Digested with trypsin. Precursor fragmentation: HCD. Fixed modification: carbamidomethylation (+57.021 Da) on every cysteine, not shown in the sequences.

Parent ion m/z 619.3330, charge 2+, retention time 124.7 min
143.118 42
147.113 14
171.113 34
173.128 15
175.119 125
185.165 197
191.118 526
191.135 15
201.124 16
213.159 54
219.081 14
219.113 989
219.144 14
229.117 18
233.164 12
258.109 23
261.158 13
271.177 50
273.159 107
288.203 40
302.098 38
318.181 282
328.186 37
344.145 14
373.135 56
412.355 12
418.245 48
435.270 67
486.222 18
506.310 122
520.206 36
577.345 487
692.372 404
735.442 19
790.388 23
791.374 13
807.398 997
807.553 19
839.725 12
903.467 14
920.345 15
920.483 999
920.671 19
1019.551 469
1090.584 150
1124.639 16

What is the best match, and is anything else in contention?
1. FAVIDDAAFLR 0.99

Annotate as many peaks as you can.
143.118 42 internal-AV-CO
147.113 14 ?
171.113 34 internal-AV
173.128 15 ?
175.119 125 y1
185.165 197 internal-VI-CO
191.118 526 a2
191.135 15 ?
201.124 16 internal-ID-CO
213.159 54 internal-VI
219.081 14 ?
219.113 989 b2
219.144 14 ?
229.117 18 internal-ID
233.164 12 internal-FL-CO
258.109 23 internal-DAA
261.158 13 internal-FL
271.177 50 y2-NH3
273.159 107 ?
288.203 40 y2
302.098 38 internal-DDA
318.181 282 b3
328.186 37 internal-VID
344.145 14 internal-IDD
373.135 56 internal-DDAA
412.355 12 ?
418.245 48 y3-NH3
435.270 67 y3
486.222 18 ?
506.310 122 y4
520.206 36 ?
577.345 487 y5
692.372 404 y6
735.442 19 ?
790.388 23 ?
791.374 13 ?
807.398 997 y7
807.553 19 ?
839.725 12 ?
903.467 14 ?
920.345 15 ?
920.483 999 y8
920.671 19 ?
1019.551 469 y9
1090.584 150 y10
1124.639 16 ?

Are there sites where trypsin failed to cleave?
None were missed.

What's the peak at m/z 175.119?
Ion: y1. m/z: 175.119. Corresponds to the last residue (R), charge 1+.